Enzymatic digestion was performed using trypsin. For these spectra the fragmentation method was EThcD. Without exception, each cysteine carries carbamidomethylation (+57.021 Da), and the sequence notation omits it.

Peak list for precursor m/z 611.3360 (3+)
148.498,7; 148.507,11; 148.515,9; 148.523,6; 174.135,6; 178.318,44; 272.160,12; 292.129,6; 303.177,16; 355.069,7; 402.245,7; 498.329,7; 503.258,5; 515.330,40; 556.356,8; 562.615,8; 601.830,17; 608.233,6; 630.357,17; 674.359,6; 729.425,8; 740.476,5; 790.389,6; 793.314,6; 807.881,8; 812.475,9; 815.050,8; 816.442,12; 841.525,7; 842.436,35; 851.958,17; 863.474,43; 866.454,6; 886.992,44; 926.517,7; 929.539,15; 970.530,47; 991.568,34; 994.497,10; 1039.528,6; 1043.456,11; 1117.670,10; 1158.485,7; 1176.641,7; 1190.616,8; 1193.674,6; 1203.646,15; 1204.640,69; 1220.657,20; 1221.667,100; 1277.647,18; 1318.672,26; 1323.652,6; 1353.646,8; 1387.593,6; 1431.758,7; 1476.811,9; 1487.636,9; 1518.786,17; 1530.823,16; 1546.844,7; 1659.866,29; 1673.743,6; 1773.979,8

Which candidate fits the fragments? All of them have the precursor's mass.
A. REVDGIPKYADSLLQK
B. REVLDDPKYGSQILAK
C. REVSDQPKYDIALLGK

REVLDDPKYGSQILAK, listed as B. Matched b, y, c and z fragment ions: 9 for A, 21 for B and 9 for C.

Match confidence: confident
Fragment ions: 970.530 c8, 863.474 z8, 515.330 c4, 842.436 c7, 991.568 z9, 1659.866 z15, 1318.672 z12, 1277.647 c11, 630.357 c5, 1518.786 c13, 851.958 c15²⁺, 1530.823 z14, 303.177 c2, 1203.646 z11, 816.442 c14²⁺, 1190.616 c10, 556.356 z5, 1546.844 y14, 1431.758 z13, 402.245 c3, 174.135 c1